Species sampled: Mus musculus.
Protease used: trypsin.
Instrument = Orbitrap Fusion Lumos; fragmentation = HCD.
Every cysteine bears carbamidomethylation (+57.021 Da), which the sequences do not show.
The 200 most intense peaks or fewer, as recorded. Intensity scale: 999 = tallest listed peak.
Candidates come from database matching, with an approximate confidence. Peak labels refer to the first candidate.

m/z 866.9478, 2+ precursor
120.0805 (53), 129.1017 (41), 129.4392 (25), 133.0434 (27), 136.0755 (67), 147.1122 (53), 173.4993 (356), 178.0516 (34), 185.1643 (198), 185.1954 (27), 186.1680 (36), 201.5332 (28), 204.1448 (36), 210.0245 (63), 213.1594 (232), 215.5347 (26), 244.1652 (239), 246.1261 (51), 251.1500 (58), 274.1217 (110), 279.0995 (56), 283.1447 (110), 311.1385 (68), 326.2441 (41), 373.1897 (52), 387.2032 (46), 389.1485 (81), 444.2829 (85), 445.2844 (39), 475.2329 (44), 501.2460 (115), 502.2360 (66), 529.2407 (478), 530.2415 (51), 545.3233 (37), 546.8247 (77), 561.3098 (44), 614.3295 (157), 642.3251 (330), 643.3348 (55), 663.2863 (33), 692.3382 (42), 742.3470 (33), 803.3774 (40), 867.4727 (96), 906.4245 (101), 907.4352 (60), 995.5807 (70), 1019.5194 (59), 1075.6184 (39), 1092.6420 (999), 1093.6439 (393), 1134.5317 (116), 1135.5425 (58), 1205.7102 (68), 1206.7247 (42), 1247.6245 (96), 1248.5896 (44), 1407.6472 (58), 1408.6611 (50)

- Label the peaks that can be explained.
  129.10,y1-18
133.04,imm(C(cam))
147.11,y1
185.16,a2
186.17,a2 13C
213.16,b2
244.17,y2
326.24,b3
387.20,internal IIC
389.15,internal CLD
501.25,y9-18^2+
502.24,internal ICLD
561.31,y5
906.42,y8
907.44,y8 13C
1019.52,y9
1134.53,y10
1135.54,y10 13C
1247.62,y11
1407.65,y12
1408.66,y12 13C

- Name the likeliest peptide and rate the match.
  VIICLDLSEEMSVPK [high, 99%]

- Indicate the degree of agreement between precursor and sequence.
  Referenced to the computed m/z of 866.9466, the error is +1.4 ppm.

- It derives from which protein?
  BRISC and BRCA1-A complex member 1 (Babam1, Q3UI43), residues 99 to 113.

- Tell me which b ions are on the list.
  b2 and b3.